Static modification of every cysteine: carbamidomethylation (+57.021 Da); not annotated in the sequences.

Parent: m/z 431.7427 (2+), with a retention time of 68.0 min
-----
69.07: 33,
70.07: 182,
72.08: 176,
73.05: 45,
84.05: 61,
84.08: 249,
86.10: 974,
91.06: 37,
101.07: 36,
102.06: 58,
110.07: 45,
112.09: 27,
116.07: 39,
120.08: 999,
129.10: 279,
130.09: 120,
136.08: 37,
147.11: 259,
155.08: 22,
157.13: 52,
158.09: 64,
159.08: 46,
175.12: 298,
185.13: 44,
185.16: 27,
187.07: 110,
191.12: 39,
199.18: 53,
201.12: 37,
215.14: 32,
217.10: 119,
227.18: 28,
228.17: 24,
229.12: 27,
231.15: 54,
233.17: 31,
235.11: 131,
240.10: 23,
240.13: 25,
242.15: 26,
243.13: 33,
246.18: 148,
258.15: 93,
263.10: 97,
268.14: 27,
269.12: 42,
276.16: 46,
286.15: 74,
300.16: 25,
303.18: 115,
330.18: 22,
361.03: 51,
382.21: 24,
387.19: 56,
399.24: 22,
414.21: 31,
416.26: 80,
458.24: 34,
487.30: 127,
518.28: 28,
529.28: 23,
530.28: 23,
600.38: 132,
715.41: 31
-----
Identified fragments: y1 (175.12); y2 (303.18); y3 (416.26); y4 (487.30); y5 (600.38); y6 (715.41); b2 (263.10); y1-17 (158.09); y2-17 (286.15); y3-17 (399.24); a2 (235.11); internal LA-28 (157.13); internal LA (185.13); internal DL-28 (201.12); internal DL (229.12); internal LQ (242.15); internal DLA (300.16); Q-17 immonium (84.05); L/I immonium (86.10); Q immonium (101.07); R-17 immonium (112.09); F immonium (120.08)
Candidate: FDLALQR
Estimated probability: 99%
Calculated mass: 861.4709 Da
Precursor error: -0.0 ppm
Share of listed intensity explained: 55%
Backbone bonds with an ion: 6 of 6
Precursor neutral mass: 861.471 Da
Order not fixed by the main ion series: none

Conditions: Derived from Staphylococcus aureus. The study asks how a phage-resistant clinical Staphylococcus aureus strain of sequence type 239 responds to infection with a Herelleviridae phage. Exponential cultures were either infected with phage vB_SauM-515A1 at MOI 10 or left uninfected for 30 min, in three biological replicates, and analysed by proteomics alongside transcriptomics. Sample details: strain: SA191REV (sequence type 239); material: cells; medium: LB. Peptides were generated by digestion with trypsin. Source instrument: Q Exactive HF.